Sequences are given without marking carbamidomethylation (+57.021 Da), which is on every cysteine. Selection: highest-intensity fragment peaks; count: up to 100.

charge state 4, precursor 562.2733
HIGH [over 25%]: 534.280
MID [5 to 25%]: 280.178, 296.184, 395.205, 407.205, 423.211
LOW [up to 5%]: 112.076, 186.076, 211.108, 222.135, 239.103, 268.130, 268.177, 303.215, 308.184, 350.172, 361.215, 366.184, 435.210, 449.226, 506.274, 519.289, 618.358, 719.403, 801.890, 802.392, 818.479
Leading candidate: TDGNQKPDGNSGEQVTVTDKR
Probability: 90%
Calculated mass: 2245.0571 Da
Error: +3.1 ppm
Explained intensity: 6%
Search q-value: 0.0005
Protein: Protein GrpE (grpE, P9WMT5)
Protein positions: 2-22
Protein's organism: Mycobacterium tuberculosis
Measured neutral mass: 2245.064 Da
Ions assigned:
303.22: y2 +KR
519.29: y4 +TD
618.36: y5 +V
719.40: y6 +T
818.48: y7 +V
801.89: y15++
802.39: y15++ 13C

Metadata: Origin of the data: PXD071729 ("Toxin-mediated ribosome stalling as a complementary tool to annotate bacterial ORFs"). Species: Mycobacterium tuberculosis H37Rv. Digestion enzyme: trypsin. Spectra were acquired on Orbitrap Eclipse.